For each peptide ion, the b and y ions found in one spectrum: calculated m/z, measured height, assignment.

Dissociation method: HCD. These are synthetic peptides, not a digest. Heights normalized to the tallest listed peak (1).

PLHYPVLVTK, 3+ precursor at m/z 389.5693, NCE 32
(147.1128, 0.400) <y1>
(174.6051, 0.020) <b3^2>
(211.1441, 0.020) <b2>
(248.1605, 1.000) <y2>
(256.1368, 0.080) <b4^2>
(304.6632, 0.150) <b5^2>
(328.7207, 0.170) <y6^2>
(347.2289, 0.380) <y3>
(348.2030, 0.800) <b3>
(354.1974, 0.030) <b6^2>
(460.3130, 0.480) <y4>
(511.2664, 0.700) <b4>
(559.3813, 0.150) <y5>
(608.3191, 0.060) <b5>
(656.4341, 0.180) <y6>
(707.3875, 0.170) <b6>
(819.4974, 0.050) <y7>
(820.4716, 0.070) <b7>

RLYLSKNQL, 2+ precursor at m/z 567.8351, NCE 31
(132.1019, 0.033) <y1>
(260.1605, 0.279) <y2>
(270.1924, 0.098) <b2>
(374.2034, 0.246) <y3>
(381.2371, 0.049) <b6^2>
(433.2558, 0.229) <b3>
(438.2585, 0.361) <b7^2>
(502.2984, 0.918) <y4>
(546.3398, 0.771) <b4>
(589.3304, 0.115) <y5>
(633.3719, 0.606) <b5>
(702.4145, 0.066) <y6>
(761.4669, 1.000) <b6>
(865.4778, 0.033) <y7>
(875.5098, 0.524) <b7>
(978.5618, 0.033) <y8>

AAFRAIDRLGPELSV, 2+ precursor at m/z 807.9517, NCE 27
(205.1183, 0.060) <y2>
(318.2024, 0.024) <y3>
(446.2510, 0.083) <b4>
(451.2538, 0.024) <b8^2>
(507.7958, 0.036) <b9^2>
(536.3065, 0.048) <b10^2>
(544.2977, 0.060) <y5>
(584.8329, 0.036) <b11^2>
(601.3192, 0.060) <y6>
(630.3722, 0.036) <b6>
(649.3542, 0.524) <b12^2>
(663.3804, 0.036) <y12^2>
(705.8962, 0.119) <b13^2>
(714.4033, 0.048) <y7>
(736.9146, 0.036) <y13^2>
(745.3992, 1.000) <b7>
(749.4122, 0.095) <b14^2>
(870.5043, 0.917) <y8>
(901.5002, 0.036) <b8>
(985.5313, 0.060) <y9>
(1098.6154, 0.048) <y10>
(1169.6525, 0.095) <y11>

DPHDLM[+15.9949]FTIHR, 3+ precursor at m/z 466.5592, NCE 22
(175.1190, 0.200) <y1>
(263.6584, 0.200) <y4^2>
(312.1779, 0.500) <y2>
(337.1927, 0.200) <y5^2>
(350.1459, 0.100) <b3>
(363.1498, 0.400) <b6^2>
(425.2619, 1.000) <y3>
(436.6840, 0.100) <b7^2>
(487.2078, 0.200) <b8^2>
(524.7659, 0.500) <y8^2>
(526.3096, 0.700) <y4>
(578.2569, 0.300) <b5>
(593.2953, 0.800) <y9^2>
(641.8217, 0.100) <y10^2>
(673.3780, 0.600) <y5>
(725.2923, 0.300) <b6>

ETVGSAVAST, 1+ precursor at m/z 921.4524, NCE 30
(207.0975, 0.152) <y2>
(231.0975, 0.196) <b2>
(278.1347, 0.087) <y3>
(330.1660, 0.174) <b3>
(377.2031, 0.065) <y4>
(387.1874, 0.283) <b4>
(448.2402, 0.043) <y5>
(474.2195, 0.217) <b5>
(545.2566, 1.000) <b6>
(592.2937, 0.043) <y7>
(644.3250, 0.500) <b7>
(691.3621, 0.065) <y8>
(715.3621, 0.174) <b8>
(802.3941, 0.043) <b9>

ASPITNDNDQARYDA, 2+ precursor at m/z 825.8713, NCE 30
(159.0764, 0.040) <b2>
(205.0819, 0.030) <y2>
(256.1292, 0.100) <b3>
(368.1452, 0.020) <y3>
(369.2133, 0.070) <b4>
(524.2463, 0.150) <y4>
(595.2834, 0.130) <y5>
(641.7684, 0.030) <y11^2>
(723.3420, 0.150) <y6>
(746.8368, 1.000) <y13^2>
(790.3528, 0.050) <y14^2>
(838.3690, 0.080) <y7>
(952.4119, 0.200) <y8>
(1067.4388, 0.180) <y9>
(1181.4818, 0.340) <y10>
(1282.5294, 0.710) <y11>
(1395.6135, 0.090) <y12>
(1492.6663, 0.040) <y13>

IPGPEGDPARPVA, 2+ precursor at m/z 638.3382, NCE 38
(211.1441, 0.040) <b2>
(268.1656, 0.020) <b3>
(286.1761, 0.060) <y3>
(442.2773, 0.020) <y4>
(495.7538, 0.030) <b10^2>
(504.7591, 0.220) <y10^2>
(533.2698, 0.050) <y11^2>
(581.7962, 0.300) <y12^2>
(610.3671, 1.000) <y6>
(666.3093, 0.030) <b7>
(725.3940, 0.050) <y7>
(782.4155, 0.250) <y8>
(911.4581, 0.120) <y9>
(1008.5109, 0.080) <y10>
(1065.5323, 0.330) <y11>
(1162.5851, 0.050) <y12>

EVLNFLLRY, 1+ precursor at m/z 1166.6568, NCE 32
(229.1183, 0.340) <b2>
(338.1823, 0.190) <y2>
(342.2024, 0.250) <b3>
(451.2664, 0.180) <y3>
(456.2453, 0.550) <b4>
(564.3504, 0.160) <y4>
(603.3137, 1.000) <b5>
(711.4188, 0.220) <y5>
(716.3978, 0.290) <b6>
(825.4617, 0.100) <y6>
(829.4818, 0.100) <b7>
(938.5458, 0.110) <y7>
(985.5829, 0.840) <b8>
(1037.6143, 0.610) <y8>

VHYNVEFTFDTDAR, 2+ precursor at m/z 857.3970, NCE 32
(175.1190, 0.090) <y1>
(237.1346, 1.000) <b2>
(246.1561, 0.660) <y2>
(400.1979, 0.370) <b3>
(462.2307, 0.220) <y4>
(514.2408, 0.180) <b4>
(577.2576, 0.040) <y5>
(613.3093, 0.070) <b5>
(724.3260, 0.080) <y6>
(742.3519, 0.050) <b6>
(807.8628, 0.140) <y13^2>
(825.3737, 0.110) <y7>
(889.4203, 0.020) <b7>
(972.4421, 0.260) <y8>
(1101.4847, 0.330) <y9>
(1200.5531, 0.150) <y10>
(1314.5961, 0.420) <y11>
(1477.6594, 0.710) <y12>